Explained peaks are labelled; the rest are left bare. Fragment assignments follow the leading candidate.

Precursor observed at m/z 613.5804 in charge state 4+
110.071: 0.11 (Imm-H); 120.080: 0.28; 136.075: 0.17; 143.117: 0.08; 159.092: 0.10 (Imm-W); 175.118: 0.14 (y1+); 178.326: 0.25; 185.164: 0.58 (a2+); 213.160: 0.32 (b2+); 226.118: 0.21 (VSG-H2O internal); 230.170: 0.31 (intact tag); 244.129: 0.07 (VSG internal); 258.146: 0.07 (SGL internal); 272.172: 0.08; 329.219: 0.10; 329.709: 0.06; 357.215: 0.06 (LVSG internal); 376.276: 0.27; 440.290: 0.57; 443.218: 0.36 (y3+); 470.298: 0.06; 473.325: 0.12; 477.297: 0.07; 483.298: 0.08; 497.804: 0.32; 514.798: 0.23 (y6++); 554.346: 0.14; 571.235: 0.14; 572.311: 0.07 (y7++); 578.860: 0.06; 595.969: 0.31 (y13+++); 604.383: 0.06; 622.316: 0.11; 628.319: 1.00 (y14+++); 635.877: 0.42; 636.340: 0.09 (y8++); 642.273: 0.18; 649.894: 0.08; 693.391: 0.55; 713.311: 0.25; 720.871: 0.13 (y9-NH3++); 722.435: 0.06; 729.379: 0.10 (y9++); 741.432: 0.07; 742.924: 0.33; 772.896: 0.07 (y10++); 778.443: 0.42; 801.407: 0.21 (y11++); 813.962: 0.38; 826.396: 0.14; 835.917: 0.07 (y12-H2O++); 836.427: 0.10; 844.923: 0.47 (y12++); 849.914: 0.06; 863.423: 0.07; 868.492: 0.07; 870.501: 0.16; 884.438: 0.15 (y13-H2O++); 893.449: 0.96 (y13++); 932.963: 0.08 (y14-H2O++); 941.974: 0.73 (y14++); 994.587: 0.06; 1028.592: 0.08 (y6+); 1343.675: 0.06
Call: VLVSGLPPSGSWQDLK[TMT6plex]DHMR
Assignment confidence: firm
Modified residues: a TMT 6/10/11-plex tag on K16; Elemental formula: C106[13C]4H176N29[15N]O31S; Calculated monoisotopic mass: 2450.2943 Da; Matched intensity: 52%; From protein: Serine/arginine-rich splicing factor 9 (SRSF9, Q13242); Location: 113-132; Order not shown by the fragments: V1-L2, V3-L6, L15-D17, H18-M19

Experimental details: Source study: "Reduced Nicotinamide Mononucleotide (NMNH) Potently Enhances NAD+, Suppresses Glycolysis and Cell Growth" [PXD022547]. The sample was sourced from Homo sapiens. Proteins were proteolysed with trypsin. MS2 spectra: HCD, acquired on Orbitrap Fusion Lumos.